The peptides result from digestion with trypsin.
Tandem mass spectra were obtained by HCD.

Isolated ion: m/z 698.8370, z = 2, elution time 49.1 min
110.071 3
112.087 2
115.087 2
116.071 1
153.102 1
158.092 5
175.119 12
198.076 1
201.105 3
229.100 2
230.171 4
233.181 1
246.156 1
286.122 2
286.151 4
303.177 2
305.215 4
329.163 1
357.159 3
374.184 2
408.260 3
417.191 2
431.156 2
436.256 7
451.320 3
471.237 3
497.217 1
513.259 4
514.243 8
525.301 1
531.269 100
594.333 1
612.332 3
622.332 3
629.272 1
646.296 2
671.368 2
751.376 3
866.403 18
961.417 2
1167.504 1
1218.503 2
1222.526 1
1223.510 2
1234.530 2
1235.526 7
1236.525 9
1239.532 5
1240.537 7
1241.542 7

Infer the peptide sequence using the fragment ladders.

The precursor at m/z 698.8370 with charge 2+ has a neutral mass of 1395.659 Da.

y ladder as read from the C-terminus, with water plus a proton (19.018) as the base:
y1 175.119: +156.101 = R
y2 246.156: +71.037 = A
y3 303.177: +57.021 = G
y5 531.269: +228.092 = a mass that would fit D + L/I, or E + V, or M + P, or N + N
y6 646.296: +115.027 = D
y8 961.417: +315.121 = a mass that would fit E + W
Interval from the last y ion to the full peptide (MH+): 435.25 = M with the terminal +304.21

Reading the b ions from the N-terminus, with a proton (1.007) as the start:
b1 436.256: +435.249 = M with the terminal +304.21
b2 622.332: +186.076 = W
b3 751.376: +129.044 = E
b4 866.403: +115.027 = D

Partial sequence: [TMTpro]-MWED(228.092 Da)GAR.

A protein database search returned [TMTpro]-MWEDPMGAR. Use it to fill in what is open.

PM accounts for the 228.092 gap (calc. 228.093).
Calculated mass 1395.660 Da; observed 1395.659 Da.

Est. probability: 0.99
Peak identities:
112.087	immonium R-NH3
158.092	y1-NH3+
175.119	y1+
201.105	int. PM-CO
229.100	int. PM
246.156	y2+
286.122	int. PMG
286.151	y3-NH3+
303.177	y3+
305.215	tag ion
357.159	int. PMGA
408.260	a1+
417.191	y4-NH3+
431.156	int. WED
436.256	b1+
514.243	y5-NH3+
531.269	y5+
594.333	a2+
622.332	b2+
629.272	y6-NH3+
646.296	y6+
751.376	b3+
866.403	b4+
961.417	y8+